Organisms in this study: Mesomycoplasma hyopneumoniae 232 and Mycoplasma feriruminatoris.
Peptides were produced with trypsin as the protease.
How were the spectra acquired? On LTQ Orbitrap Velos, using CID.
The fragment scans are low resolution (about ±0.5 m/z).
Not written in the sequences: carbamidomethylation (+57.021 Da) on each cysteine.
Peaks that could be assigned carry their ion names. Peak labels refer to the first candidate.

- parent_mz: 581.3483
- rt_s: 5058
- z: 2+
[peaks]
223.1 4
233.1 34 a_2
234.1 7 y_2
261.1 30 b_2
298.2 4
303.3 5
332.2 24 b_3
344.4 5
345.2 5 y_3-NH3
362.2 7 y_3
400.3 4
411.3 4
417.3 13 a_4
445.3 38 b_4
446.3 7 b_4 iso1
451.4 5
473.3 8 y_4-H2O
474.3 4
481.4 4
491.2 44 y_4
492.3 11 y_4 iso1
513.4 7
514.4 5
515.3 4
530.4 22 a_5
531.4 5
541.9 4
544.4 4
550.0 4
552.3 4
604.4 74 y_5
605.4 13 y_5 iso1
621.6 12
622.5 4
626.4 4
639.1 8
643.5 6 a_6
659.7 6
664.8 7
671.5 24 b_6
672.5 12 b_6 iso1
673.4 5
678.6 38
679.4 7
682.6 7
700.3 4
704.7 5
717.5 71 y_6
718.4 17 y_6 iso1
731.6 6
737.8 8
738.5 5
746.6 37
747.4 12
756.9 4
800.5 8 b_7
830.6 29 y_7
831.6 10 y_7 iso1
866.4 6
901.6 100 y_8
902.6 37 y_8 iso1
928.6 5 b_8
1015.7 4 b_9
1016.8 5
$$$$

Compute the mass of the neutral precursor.
Neutral mass: 1160.682 Da; formula: (m/z − 1.00728) × 2.

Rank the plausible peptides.
  FIALLLEQSK - 99%

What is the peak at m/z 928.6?
Ion b_8 is the peak at m/z 928.6: the first 8 residues (FIALLLEQ), charge 1+.